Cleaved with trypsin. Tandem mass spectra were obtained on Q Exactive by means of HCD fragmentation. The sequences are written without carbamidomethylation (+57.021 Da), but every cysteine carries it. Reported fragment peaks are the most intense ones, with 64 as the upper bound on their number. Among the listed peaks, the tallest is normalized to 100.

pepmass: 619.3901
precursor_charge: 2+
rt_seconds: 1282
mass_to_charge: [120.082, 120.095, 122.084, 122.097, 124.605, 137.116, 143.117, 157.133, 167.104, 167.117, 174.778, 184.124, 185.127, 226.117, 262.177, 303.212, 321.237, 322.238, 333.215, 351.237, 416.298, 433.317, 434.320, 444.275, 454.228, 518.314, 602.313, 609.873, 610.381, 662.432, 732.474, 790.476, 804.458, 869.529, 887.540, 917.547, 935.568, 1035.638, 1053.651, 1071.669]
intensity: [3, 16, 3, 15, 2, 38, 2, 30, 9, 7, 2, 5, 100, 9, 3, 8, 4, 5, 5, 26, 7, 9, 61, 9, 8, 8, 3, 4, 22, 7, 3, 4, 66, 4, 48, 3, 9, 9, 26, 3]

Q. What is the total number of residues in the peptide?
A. Peptide length = 10 residues.

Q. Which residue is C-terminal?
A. It is arginine (R).

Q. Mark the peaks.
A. 185.13 b2, 804.46 b7, 434.32 y3, 887.54 y7, 157.13 a2, 351.24 b3, 1053.65 b9, 610.38 prec-18^2, 226.12 internal PQ, 444.28 y7^2, 1035.64 b9-18, 454.23 internal PQID, 662.43 y5, 167.12 b2-18, 869.53 y7-18, 321.24 y2, 917.55 b8

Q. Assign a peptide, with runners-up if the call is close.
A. {"AIR[+10.0083]PQIDLK[+8.0142]R[+10.0083]": 0.99}

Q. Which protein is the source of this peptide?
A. DNA-dependent protein kinase catalytic subunit (PRKDC, P78527), residues 255 to 264.

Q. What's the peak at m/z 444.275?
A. At m/z 444.275 the ion is y7^2, which denotes the last 7 residues (PQIDLKR), charge 2+.

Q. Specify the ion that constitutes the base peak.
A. The peak at m/z 185.127 is assigned to b2, which represents the first 2 residues (AI), charge 1+.

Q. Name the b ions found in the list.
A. b2, b3, b7, b8 and b9.